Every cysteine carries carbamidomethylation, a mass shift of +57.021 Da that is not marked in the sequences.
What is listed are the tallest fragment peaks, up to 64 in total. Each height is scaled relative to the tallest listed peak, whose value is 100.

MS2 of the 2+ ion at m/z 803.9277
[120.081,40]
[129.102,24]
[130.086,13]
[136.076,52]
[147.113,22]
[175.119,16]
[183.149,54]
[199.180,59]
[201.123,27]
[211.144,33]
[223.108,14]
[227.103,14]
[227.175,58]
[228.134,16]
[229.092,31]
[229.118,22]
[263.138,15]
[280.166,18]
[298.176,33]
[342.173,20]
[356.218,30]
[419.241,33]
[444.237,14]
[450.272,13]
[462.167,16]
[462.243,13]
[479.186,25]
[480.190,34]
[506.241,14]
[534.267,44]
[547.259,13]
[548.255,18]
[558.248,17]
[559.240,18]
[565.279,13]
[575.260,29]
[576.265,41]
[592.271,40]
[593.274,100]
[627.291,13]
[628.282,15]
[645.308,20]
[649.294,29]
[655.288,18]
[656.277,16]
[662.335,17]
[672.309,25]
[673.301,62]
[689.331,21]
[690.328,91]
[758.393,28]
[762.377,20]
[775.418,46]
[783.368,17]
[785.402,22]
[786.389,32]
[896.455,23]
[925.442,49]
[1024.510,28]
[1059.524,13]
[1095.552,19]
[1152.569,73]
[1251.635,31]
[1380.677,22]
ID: LLEVGAVYIN[Deamidated]DFPR
Match confidence: 0.99
Also possible: none
Modified residues: deamidation on N10
Chemical formula: C75H115N17O22
Theoretical neutral mass: 1605.8403 Da
Error: +0.4 ppm
Bonds covered: 11 of 13
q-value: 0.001
Measured neutral mass: 1605.841 Da
Residues whose order the peaks leave open: F12-P13
Identified fragments:
120.08 imm. F
136.08 imm. Y
175.12 y1
199.18 a2
227.18 b2
228.13 internal VGA
356.22 b3
419.24 y3
534.27 y4
649.29 y5
762.38 y6
925.44 y7
1024.51 y8
1095.55 y9
1152.57 y10
1251.64 y11
1380.68 y12

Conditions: Conditions of this sample: organism: Metallosphaera javensis and Candidatus Micrarchaeota ARM-1; material: whole cells; treatment: co-culture with symbiont ARM-1. Cleavage enzyme: trypsin. Fragment spectra were generated by HCD and measured on Orbitrap Exploris 480.